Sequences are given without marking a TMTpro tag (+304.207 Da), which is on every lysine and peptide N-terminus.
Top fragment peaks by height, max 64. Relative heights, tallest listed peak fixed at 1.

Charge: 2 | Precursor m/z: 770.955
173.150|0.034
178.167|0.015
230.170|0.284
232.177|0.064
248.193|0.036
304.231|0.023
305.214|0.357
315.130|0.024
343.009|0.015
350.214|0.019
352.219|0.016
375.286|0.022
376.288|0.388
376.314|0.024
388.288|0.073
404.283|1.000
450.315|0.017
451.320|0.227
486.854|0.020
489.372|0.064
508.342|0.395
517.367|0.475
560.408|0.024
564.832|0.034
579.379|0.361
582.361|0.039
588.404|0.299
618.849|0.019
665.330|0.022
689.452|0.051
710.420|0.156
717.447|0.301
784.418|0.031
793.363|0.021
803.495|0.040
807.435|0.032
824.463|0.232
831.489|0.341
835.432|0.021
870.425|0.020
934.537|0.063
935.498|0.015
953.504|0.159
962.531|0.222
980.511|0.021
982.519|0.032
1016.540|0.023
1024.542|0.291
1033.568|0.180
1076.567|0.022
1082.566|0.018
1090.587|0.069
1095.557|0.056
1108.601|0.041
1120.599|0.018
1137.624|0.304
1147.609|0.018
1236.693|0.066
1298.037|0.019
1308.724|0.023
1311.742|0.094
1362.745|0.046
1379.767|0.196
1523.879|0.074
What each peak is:
451.32: y1+ +K
508.34: y2+ +G
579.38: y3+ +A
710.42: y4+ +M
824.46: y5+ +N
953.50: y6+ +E
1024.54: y7+ +A
1137.62: y8+ +I
404.28: b1+ +V
517.37: b2+ +I
588.40: b3+ +A
717.45: b4+ +E
831.49: b5+ +N
962.53: b6+ +M
1033.57: b7+ +A
1090.59: b8+ +G
807.44: y5-NH3+
935.50: y6-H2O+
1120.60: y8-NH3+
1016.54: b7-NH3+
376.29: a1+
489.37: a2+
560.41: a3+
689.45: a4+
803.50: a5+
934.54: a6+
315.13: internal-AEN
305.21: tag ion
First choice: VIAENMAGK [99%]
PTMs: only the fixed ones
Molecular formula: C55[13C]14H119N13[15N]4O19S
Theoretical neutral mass: 1539.8940 Da
Share of listed intensity explained: 79%
Taxon: Mus musculus
Precursor neutral mass: 1539.895 Da
Order taken from the database: none

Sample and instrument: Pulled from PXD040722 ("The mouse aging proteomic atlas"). This one is from Mus musculus. Sample conditions: strain: C57BL/6J; genotype: wild type; mixed in run: ages 6, 15, 24 and 30 months. Digestion of the proteins employed trypsin. Instrument used: Orbitrap Fusion Lumos.